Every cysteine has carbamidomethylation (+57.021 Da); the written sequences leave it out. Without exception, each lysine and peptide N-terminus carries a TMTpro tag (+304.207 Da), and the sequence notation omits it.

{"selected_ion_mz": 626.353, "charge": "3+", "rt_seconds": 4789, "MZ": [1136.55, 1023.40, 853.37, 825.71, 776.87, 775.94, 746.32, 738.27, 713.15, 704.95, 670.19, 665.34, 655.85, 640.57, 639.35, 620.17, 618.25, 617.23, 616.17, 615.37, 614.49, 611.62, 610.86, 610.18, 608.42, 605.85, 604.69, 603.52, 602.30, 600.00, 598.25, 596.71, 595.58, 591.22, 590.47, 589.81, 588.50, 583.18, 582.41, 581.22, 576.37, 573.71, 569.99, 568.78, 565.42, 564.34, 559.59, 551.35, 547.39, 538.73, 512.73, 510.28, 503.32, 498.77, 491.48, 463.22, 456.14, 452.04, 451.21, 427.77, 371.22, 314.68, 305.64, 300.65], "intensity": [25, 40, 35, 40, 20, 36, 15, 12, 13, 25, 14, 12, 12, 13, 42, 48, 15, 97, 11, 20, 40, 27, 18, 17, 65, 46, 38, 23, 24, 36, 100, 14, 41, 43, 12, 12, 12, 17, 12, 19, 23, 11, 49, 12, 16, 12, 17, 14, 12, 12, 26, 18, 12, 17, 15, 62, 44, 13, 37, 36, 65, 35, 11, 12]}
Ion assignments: 639.35 y5, 738.27 y6, 853.37 y7, 1023.40 y9, 1136.55 y10, 568.78 y10++, 491.48 b2, 314.68 b3++, 371.22 b4++, 620.17 b9++, 610.86 b9-H2O++, 463.22 a2 or y12+++, 512.73 b7++ or y9++
Interpretation: VSHLLGIN(deam)VTDFTR
Assignment confidence: confident, 98%
Not ruled out: none
Elemental formula: C78[13C]7H138N20[15N]2O25; Calculated monoisotopic mass: 1876.0379 Da; Bonds covered: 7 of 13; Source protein: Myosin-9 (MYH9, P35579); Observed mass: 1876.037 Da

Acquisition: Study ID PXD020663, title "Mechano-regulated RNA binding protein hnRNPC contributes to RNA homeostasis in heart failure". The sample comes from Homo sapiens. The proteins had been digested by trypsin. Spectra were acquired by CID fragmentation; the instrument was Orbitrap Fusion Lumos. Fragment masses are of low resolution, good to about 0.5 m/z.